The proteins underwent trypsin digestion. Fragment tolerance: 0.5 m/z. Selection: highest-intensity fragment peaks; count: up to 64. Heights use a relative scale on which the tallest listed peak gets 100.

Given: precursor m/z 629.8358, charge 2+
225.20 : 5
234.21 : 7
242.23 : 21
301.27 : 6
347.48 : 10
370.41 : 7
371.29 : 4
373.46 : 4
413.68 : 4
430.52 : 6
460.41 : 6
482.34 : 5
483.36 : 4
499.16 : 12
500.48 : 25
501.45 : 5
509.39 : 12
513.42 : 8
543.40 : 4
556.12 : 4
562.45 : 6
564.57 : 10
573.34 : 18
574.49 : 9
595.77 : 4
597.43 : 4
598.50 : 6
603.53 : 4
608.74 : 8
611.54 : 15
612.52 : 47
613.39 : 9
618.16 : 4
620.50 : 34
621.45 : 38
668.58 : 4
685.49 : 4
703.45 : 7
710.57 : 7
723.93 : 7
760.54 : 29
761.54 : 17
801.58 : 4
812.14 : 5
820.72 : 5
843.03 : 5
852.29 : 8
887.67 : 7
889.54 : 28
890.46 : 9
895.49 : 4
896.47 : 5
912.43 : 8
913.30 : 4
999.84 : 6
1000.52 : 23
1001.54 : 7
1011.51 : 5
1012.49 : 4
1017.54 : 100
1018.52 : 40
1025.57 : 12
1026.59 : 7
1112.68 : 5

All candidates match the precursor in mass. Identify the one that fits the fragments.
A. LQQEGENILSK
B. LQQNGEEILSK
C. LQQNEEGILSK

(A)

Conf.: 99%
Peak labels:
m/z 1017.54: y9+
m/z 1018.52: y9+ 13C
m/z 620.50: precursor-H2O++
m/z 760.54: y7+
m/z 889.54: y8+
m/z 500.48: y9-H2O++
m/z 1000.52: y9-NH3+
m/z 242.23: b2+
m/z 573.34: y10++
m/z 761.54: y7+ 13C
m/z 1025.57: b9+
m/z 499.16: b4+
m/z 509.39: y9++
m/z 564.57: y10-H2O++
m/z 347.48: y3+
m/z 890.46: y8+ 13C
m/z 912.43: b8+
m/z 234.21: y2+
m/z 370.41: b3+
m/z 703.45: y6+
m/z 1001.54: y9-NH3+ 13C
m/z 1026.59: b9+ 13C
m/z 460.41: y4+
m/z 482.34: b4-NH3+
m/z 225.20: b2-NH3+
m/z 1112.68: b10+
m/z 913.30: b8+ 13C
m/z 895.49: b8-NH3+